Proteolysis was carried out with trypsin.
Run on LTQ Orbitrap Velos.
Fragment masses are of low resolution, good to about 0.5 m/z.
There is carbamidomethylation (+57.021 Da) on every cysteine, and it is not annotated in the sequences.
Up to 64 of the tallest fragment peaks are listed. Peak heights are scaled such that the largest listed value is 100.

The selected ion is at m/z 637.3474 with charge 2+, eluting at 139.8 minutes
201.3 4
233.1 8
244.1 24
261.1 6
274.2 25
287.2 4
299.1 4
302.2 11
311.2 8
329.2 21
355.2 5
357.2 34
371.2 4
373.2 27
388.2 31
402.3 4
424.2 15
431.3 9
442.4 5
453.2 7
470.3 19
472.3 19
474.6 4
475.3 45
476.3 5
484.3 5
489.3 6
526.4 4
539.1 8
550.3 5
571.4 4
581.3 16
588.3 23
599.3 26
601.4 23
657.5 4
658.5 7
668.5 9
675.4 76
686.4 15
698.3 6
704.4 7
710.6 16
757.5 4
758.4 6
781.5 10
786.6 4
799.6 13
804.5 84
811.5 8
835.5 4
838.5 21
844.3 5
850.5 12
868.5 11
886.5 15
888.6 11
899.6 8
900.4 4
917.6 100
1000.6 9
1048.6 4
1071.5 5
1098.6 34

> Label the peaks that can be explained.
274.2 y(2) +VR
388.2 y(3) +N
475.3 y(4) +S
588.3 y(5) +I
675.4 y(6) +S
804.5 y(7) +E
917.6 y(8) +L
244.1 b(3) +DAG
357.2 b(4) +I
470.3 b(5) +L
599.3 b(6) +E
686.4 b(7) +S
799.6 b(8) +I
886.5 b(9) +S
1000.6 b(10) +N
371.2 y(3)-NH3
657.5 y(6)-H2O
899.6 y(8)-H2O
453.2 b(5)-NH3
581.3 b(6)-H2O
668.5 b(7)-H2O
781.5 b(8)-H2O
868.5 b(9)-H2O
442.4 a(5)
329.2 a(4) or y(6)-H2O 2+
476.3 y(4) M+1
900.4 y(8)-H2O M+1

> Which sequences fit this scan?
DAGILESISNVR (0.99)

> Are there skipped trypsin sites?
No, none.

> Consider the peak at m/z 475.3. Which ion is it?
The peak at m/z 475.3 is y(4): the last 4 residues (SNVR), charge 1+.

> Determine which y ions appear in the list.
y2, y3, y4, y5, y6, y7 and y8.

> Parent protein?
Leishmanolysin (CGC20_36120, A0A504XUY4), residues 267 to 278.